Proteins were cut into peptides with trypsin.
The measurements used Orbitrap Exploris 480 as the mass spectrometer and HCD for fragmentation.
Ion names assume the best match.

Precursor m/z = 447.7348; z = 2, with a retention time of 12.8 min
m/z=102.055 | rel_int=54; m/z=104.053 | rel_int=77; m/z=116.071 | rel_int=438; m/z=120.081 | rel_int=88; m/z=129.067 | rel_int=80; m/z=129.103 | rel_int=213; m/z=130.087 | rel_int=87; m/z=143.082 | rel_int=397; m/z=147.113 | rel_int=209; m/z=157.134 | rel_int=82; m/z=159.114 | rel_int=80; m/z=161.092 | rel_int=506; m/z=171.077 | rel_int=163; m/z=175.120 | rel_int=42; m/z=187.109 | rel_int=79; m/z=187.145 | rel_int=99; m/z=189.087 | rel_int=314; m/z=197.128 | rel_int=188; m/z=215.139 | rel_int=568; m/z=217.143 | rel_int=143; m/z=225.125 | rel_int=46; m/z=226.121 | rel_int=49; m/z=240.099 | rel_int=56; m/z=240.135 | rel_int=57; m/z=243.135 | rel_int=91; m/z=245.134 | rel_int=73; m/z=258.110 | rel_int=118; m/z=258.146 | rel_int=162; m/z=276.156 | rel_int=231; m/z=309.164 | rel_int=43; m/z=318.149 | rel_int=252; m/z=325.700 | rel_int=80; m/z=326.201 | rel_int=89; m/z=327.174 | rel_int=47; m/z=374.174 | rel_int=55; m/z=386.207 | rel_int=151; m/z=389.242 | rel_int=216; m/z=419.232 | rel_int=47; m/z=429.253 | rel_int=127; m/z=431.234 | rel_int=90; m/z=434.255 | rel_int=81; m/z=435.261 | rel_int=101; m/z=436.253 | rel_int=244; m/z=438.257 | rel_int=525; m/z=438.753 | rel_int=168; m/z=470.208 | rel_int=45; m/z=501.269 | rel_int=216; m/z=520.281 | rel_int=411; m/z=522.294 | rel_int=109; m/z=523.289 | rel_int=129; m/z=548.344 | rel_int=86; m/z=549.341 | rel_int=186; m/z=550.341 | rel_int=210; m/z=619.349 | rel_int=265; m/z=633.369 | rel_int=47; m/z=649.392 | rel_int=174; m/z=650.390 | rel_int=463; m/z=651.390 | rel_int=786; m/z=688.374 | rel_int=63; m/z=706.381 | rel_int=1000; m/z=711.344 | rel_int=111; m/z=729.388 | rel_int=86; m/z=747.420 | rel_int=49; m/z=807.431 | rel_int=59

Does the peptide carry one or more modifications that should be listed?
No reportable modification.

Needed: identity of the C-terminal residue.
The residue is lysine (K).

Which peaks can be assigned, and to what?
  102.055 imm(E)
  104.053 imm(M)
  129.103 y1-H2O
  130.087 y1-NH3
  147.113 y1
  161.092 a2
  171.077 b2-H2O
  189.087 b2
  258.110 b3-H2O
  258.146 y2-H2O
  276.156 y2
  318.149 SVM internal
  374.174 MIE internal
  389.242 y3
  431.234 SVMI internal
  520.281 y4
  619.349 y5
  688.374 y6-H2O
  706.381 y6
  807.431 y7

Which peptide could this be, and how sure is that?
STSVMIEK
Certainty: secure, 99%

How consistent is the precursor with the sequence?
The theoretical value, m/z 447.7337, yields a relative error of +2.5 ppm.

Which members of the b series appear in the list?
b2.

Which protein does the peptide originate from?
Probable Molybdenum-pterin binding protein (MMP0628, Q6LZJ9, Methanococcus maripaludis), residues 61 to 68.

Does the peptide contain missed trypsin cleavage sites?
Zero missed sites.